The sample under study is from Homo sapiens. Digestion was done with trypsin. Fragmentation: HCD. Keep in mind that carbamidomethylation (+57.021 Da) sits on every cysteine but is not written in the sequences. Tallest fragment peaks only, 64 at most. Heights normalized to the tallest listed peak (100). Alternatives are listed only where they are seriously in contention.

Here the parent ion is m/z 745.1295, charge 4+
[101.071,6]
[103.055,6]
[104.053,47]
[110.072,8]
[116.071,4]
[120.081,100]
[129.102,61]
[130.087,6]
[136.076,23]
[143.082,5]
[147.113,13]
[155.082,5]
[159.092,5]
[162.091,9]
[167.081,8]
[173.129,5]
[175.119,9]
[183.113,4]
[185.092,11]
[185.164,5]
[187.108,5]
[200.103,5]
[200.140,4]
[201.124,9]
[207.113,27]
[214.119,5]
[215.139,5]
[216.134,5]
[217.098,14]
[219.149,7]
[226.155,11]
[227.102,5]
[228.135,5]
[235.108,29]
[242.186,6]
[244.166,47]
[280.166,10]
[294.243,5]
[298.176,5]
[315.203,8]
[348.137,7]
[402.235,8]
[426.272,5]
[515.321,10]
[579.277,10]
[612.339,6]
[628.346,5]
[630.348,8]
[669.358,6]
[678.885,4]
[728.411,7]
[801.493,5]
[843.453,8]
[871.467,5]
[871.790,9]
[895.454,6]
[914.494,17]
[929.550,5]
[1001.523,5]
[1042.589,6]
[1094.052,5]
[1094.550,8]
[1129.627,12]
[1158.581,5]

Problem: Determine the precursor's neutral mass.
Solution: 2976.489 Da = 4 × (m/z − 1.00728).

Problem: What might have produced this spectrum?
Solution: FSMPSLKGEGPEFDVNLSKANVDISAPK (prob. 0.99)

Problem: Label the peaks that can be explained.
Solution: {"104.053": "imm(M)", "120.081": "imm(F)", "129.102": "y1-H2O", "130.087": "y1-NH3", "147.113": "y1", "155.082": "int. GP", "167.081": "int. PS-H2O", "173.129": "int. SL-CO", "183.113": "int. SL-H2O", "185.092": "int. PS", "200.140": "int. KA", "201.124": "int. SL", "207.113": "a2", "214.119": "int. VN", "216.134": "int. SK", "217.098": "b2-H2O", "226.155": "y2-H2O", "227.102": "int. PE", "228.135": "int. NL", "235.108": "b2", "242.186": "int. LK", "244.166": "y2", "298.176": "y3-NH3", "315.203": "y3", "348.137": "b3-H2O", "402.235": "y4", "426.272": "int. PSLK", "515.321": "y5", "612.339": "y6-H2O", "630.348": "y6", "678.885": "y13++", "728.411": "y14++", "843.453": "y8", "914.494": "y9", "1042.589": "y10", "1094.052": "y21++", "1094.550": "y21++ M+1", "1129.627": "y11"}

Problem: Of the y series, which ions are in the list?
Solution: y1, y2, y3, y4, y5, y6, y8, y9, y10, y11, y13, y14 and y21.